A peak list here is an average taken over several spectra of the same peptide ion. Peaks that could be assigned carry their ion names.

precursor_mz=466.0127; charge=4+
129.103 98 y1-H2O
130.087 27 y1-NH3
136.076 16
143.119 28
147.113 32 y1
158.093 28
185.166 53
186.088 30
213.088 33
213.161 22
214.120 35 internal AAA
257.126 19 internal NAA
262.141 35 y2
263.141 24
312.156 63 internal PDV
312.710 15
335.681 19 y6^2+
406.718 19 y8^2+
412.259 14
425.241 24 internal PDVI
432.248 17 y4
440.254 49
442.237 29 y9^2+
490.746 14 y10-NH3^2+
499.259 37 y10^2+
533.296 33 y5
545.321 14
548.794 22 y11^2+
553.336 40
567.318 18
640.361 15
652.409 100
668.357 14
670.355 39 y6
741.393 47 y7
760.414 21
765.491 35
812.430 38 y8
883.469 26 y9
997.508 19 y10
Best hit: [Propionamide]-IRPDVIVNAAAHTAVDK (very high, 99%)
Elemental formula: C81H137N25O25; Monoisotopic mass: 1860.0217 Da; Intensity explained: 55%; Backbone bonds with an ion: 10 of 16; Order not shown by the fragments: I1-I6, A14-V15

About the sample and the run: Derived from Escherichia coli. Ion dissociation was performed by HCD.